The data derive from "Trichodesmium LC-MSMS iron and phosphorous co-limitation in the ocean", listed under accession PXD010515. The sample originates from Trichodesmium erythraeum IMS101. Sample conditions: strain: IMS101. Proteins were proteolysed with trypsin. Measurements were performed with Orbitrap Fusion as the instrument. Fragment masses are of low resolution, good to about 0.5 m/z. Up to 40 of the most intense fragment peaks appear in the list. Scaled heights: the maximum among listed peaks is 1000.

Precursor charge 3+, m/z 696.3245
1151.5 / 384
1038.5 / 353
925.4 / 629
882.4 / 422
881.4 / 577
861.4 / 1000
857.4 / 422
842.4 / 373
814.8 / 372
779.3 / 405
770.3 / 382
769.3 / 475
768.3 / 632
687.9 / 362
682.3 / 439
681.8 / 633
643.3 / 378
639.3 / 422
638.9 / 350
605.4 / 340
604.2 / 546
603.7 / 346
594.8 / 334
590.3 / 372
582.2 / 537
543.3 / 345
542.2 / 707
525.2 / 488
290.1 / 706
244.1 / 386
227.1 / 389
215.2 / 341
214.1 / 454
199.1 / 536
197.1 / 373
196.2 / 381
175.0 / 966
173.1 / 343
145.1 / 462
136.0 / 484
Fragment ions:
175.0	y1
290.1	y2
582.2	y4
768.3	y6
881.4	y7
173.1	b2
525.2	b5
145.1	a2
594.8	b12-H2O++ or y10-H2O++
603.7	b12++ or y10++
136.0	immonium Y
Proposed peptides: {"TADQAGTVVPVEISVYEDR + a calcium ion in place of two protons (+37.947 Da) (site open)": "40%"}
Observed mass: 2085.952 Da